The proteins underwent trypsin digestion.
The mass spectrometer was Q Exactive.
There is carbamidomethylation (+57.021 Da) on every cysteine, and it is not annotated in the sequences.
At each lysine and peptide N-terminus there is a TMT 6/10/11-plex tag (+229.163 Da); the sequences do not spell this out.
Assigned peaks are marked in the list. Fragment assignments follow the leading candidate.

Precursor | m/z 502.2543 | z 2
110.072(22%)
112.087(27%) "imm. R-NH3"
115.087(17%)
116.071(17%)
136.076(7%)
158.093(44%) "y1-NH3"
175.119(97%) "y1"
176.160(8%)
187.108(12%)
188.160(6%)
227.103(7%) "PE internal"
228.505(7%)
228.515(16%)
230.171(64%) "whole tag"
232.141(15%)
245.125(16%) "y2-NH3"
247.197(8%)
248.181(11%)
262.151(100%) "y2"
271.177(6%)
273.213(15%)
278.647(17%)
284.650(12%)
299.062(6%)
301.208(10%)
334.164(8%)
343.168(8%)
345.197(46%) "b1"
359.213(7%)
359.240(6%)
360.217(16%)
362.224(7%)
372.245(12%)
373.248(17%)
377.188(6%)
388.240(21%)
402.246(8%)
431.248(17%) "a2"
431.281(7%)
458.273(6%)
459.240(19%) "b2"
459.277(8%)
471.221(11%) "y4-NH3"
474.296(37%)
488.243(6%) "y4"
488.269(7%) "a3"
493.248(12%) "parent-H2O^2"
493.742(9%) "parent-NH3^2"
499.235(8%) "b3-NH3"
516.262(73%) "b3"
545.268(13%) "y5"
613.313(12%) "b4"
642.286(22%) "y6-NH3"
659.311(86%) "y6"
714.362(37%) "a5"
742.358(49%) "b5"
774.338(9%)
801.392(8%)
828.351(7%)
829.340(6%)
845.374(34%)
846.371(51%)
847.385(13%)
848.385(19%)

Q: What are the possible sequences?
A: DNGPESR
Match probability: 0.99
Competing matches: -

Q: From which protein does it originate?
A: Phosphoglycerate kinase (PGK1, P00560), residues 313 to 319.

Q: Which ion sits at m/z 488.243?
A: At m/z 488.243 the ion is y4, which denotes the last 4 residues (PESR), charge 1+.